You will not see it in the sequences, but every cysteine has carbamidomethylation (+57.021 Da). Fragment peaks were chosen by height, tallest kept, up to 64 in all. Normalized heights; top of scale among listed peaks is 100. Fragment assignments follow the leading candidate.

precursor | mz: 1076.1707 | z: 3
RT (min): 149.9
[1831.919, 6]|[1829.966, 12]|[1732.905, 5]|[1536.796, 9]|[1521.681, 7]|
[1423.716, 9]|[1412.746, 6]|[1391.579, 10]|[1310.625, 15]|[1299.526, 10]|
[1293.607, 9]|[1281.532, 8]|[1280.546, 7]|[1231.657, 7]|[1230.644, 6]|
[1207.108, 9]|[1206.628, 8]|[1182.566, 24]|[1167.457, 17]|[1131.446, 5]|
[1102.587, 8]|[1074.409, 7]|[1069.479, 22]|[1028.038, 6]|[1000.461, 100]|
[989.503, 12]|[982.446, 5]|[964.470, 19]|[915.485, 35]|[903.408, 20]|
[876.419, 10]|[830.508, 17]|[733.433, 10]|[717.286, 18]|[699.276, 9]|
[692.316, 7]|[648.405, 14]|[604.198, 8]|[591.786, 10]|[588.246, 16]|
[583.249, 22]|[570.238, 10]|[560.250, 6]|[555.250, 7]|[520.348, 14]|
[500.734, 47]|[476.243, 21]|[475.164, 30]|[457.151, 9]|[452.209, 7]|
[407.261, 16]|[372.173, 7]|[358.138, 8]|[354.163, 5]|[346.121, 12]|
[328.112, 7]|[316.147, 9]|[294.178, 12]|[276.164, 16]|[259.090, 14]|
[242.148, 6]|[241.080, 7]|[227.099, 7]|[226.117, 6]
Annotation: 226.117 (int(GPA)), 227.099 (int(EP)), 241.080 (int(EE-H2O)), 242.148 (int(IQ)), 259.090 (int(EE)), 276.164 (y2), 294.178 (int(PPV)), 328.112 (b3-H2O), 346.121 (b3), 354.163 (int(EEI-H2O)), 358.138 (int(EPM)), 372.173 (int(EEI)), 407.261 (int(PPVL)), 452.209 (y8^2), 457.151 (b4-H2O), 475.164 (b4), 476.243 (y4), 500.734 (y9^2), 520.348 (int(PPVLI)), 560.250 (a5), 570.238 (b5-H2O), 583.249 (int(PMEGPA)), 588.246 (b5), 591.786 (y11-H3PO4^2), 648.405 (int(PPVLIQ)), 692.316 (y6), 699.276 (b6-H2O), 717.286 (b6), 903.408 (y8), 915.485 (y17-H3PO4^2), 964.470 (y17^2), 982.446 (y9-H2O), 1000.461 (y9), 1028.038 (y20-H3PO4^2), 1069.479 (y10-H3PO4), 1131.446 (b10), 1167.457 (y10), 1182.566 (y11-H3PO4), 1280.546 (y11), 1299.526 (b12), 1310.625 (y12-H3PO4), 1391.579 (y12-NH3), 1423.716 (y13-H3PO4), 1521.681 (y13), 1536.796 (y14-H3PO4), 1732.905 (y16-H3PO4), 1829.966 (y17-H3PO4)
Call: SEEEIEPMEGPAPPVLIQLS(ph)PPNTDAETR
ID confidence: near certain, 99%
Theoretical neutral mass: 3225.4789 Da
Matched intensity: 83%
Cleavages seen: 14 of 28
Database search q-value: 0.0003
Protein match: Apoptotic chromatin condensation inducer in the nucleus (ACIN1, A0A1D5QZ94)
Protein positions: 433-461
Taxon: Macaca mulatta
Neutral mass: 3225.490 Da

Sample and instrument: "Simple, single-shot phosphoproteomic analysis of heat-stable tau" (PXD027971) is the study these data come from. Species in the dataset: Macaca mulatta and Rattus norvegicus. Sample conditions: material: dorsolateral prefrontal cortex; time: 19.5 years of age; age group: aged, low tau phosphorylation; extract: heat-stable fraction, TiO2 phosphopeptide enrichment. The protein sample was treated with trypsin for digestion. Tandem mass spectra were obtained on Q Exactive.